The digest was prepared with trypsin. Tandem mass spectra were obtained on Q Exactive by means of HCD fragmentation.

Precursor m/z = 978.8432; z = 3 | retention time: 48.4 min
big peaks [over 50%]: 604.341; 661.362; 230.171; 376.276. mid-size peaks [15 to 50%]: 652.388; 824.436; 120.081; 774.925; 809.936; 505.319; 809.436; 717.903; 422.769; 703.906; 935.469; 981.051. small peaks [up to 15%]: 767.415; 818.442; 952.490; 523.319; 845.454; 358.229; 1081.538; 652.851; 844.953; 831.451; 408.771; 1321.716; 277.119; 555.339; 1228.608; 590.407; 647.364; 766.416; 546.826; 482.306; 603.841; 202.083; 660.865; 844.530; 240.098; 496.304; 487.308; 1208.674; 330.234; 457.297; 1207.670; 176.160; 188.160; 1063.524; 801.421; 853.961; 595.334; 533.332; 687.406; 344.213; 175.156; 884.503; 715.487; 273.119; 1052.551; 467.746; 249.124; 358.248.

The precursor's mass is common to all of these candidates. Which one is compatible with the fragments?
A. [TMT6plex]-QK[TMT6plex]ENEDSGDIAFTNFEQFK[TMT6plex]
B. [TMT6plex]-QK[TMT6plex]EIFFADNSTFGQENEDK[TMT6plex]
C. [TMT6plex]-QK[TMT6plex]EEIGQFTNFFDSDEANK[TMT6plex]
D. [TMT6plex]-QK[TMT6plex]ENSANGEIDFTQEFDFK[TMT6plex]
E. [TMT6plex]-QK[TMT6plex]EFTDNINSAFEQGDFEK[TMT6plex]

It is E, [TMT6plex]-QK[TMT6plex]EFTDNINSAFEQGDFEK[TMT6plex].

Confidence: very high
Peaks accounted for:
604.341: b6++
661.362: b7++
230.171: cleaved tag
376.276: y1+
652.388: y3+
824.436: y5+
120.081: F immonium
774.925: b9++
809.936: b10-NH3++
505.319: y2+
809.436: b10-H2O++
717.903: b8++
422.769: b3++
935.469: y6-NH3+
767.415: y4+
818.442: b10++
952.490: y6+
845.454: b11-NH3++
358.229: b1+
1081.538: y7+
652.851: b7-NH3++
844.953: b11-H2O++
1321.716: b7+
277.119: int. EF
1228.608: y8+
766.416: b9-NH3++
546.826: b5++
202.083: int. NS
844.530: b3+
496.304: b4++
487.308: y2-H2O+
1208.674: b6+ isotope
330.234: a1+
1207.670: b6+
1063.524: y7-H2O+
853.961: b11++
595.334: b6-H2O++
715.487: b2+
273.119: int. NSA
467.746: y6-H2O++
249.124: int. FT
358.248: b2++